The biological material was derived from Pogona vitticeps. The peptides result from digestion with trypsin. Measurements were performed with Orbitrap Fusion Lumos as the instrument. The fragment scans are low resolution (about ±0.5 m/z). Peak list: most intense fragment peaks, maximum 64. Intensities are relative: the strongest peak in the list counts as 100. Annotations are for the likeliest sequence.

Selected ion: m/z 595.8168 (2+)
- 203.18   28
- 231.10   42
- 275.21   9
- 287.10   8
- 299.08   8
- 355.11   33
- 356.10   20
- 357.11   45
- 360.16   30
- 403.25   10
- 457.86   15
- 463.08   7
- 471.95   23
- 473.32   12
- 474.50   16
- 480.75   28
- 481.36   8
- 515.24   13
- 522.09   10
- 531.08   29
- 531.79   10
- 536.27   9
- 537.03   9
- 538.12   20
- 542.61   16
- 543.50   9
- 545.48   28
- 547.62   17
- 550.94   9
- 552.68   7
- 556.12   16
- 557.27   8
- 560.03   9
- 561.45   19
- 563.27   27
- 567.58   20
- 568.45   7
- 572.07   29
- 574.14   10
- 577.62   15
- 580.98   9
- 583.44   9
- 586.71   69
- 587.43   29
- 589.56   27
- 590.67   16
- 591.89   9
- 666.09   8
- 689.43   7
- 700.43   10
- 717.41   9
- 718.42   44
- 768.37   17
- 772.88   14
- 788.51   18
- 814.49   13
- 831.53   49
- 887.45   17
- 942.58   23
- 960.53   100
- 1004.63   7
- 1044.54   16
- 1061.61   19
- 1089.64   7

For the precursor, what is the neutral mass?
1189.619 Da, obtained as 2 × (m/z − 1.00728).

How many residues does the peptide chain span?
The peptide is 10 residues long.

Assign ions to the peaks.
y2 +KK: 275.21
y3 +K: 403.25
y4 +A: 474.50
y6 +ED: 718.42
y7 +L: 831.53
y8 +E: 960.53
y8++: 480.75
y9 +E: 1089.64
y9++: 545.48
b2 +TE: 231.10
b3 +E: 360.16
b4 +L: 473.32
b6 +ED: 717.41
b9 +AKK: 1044.54
y6-H2O: 700.43
y7-NH3: 814.49
y8-H2O: 942.58
a2: 203.18
a6: 689.43
prec-H2O++: 586.71

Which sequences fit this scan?
1) TEELEDAKKK (99%)

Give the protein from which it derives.
Myosin-15 isoform X1 (MYH15, A0ABM5FX89), residues 1383 to 1392; it is shared, with other genes numbering 1.

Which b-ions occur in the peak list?
b2, b3, b4, b6 and b9.

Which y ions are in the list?
y2, y3, y4, y6, y7, y8 and y9.

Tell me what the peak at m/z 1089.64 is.
m/z 1089.64 is y9: the last 9 residues (EELEDAKKK), charge 1+.